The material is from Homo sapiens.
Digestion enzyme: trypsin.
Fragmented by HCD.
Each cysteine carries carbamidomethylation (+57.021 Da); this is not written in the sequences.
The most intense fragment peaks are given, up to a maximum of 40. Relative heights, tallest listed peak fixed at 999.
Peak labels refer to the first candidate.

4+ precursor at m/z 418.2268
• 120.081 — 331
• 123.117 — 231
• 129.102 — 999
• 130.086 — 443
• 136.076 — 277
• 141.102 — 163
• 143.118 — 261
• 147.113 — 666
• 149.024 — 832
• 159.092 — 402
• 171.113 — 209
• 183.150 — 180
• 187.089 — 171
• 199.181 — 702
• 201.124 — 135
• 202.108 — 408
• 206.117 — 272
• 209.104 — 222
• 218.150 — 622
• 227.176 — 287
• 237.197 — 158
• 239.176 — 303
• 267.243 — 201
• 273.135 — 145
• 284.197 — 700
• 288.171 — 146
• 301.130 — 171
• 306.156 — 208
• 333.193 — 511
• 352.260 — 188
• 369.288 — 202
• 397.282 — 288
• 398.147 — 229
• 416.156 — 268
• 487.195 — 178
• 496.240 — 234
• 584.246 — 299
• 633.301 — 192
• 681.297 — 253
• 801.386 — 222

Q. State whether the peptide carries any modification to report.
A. No.

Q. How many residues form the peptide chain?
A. The peptide is 15 residues long.

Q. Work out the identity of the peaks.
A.
- y1-H2O, 129.102
- y1-NH3, 130.086
- immonium Y, 136.076
- y1, 147.113
- a2, 199.181
- y2-NH3, 201.124
- y2, 218.150
- b2, 227.176
- int ILG, 284.197
- int PAH, 306.156
- a4, 369.288
- b4, 397.282
- int HYD, 416.156
- int AHYD, 487.195
- y4, 496.240
- int PAHYD, 584.246
- y5, 633.301
- int PPAHYD, 681.297
- y7, 801.386

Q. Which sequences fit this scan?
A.
  LILGLMMPPAHYDAK (confident)

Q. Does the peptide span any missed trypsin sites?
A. Missed cleavages: none.

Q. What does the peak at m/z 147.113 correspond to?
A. The ion observed at m/z 147.113 is y1. It represents the last residue (K), charge 1+.

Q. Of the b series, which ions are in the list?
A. b2 and b4.

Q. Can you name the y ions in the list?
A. y1, y2, y4, y5 and y7.